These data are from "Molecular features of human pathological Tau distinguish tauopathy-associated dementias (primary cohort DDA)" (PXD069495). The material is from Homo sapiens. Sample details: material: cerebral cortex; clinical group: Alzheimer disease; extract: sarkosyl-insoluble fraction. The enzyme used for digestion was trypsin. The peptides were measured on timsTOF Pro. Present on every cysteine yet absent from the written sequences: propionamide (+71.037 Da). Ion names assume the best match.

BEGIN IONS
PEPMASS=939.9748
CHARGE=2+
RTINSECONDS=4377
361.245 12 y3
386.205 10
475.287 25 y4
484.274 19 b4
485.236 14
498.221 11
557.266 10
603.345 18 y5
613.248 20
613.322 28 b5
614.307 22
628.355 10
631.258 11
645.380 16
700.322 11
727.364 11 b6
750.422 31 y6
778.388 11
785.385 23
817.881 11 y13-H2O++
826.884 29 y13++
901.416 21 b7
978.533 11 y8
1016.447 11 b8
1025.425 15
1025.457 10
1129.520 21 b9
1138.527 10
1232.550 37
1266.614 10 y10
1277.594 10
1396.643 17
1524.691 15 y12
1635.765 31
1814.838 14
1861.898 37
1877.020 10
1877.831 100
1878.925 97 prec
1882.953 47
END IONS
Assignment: LLQEENCDIFQNLTK
Probability: 99%
Modified residues: only the fixed ones
Theoretical neutral mass: 1877.9193 Da
Precursor error: +8.4 ppm
Share of listed intensity explained: 42%
Backbone bonds with an ion: 11 of 14
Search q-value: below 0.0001
From protein: 3',5'-cyclic-AMP phosphodiesterase 4D (PDE4D, Q08499)
Species: Homo sapiens
Neutral mass: 1877.935 Da
Order not fixed by the main ion series: L13-K15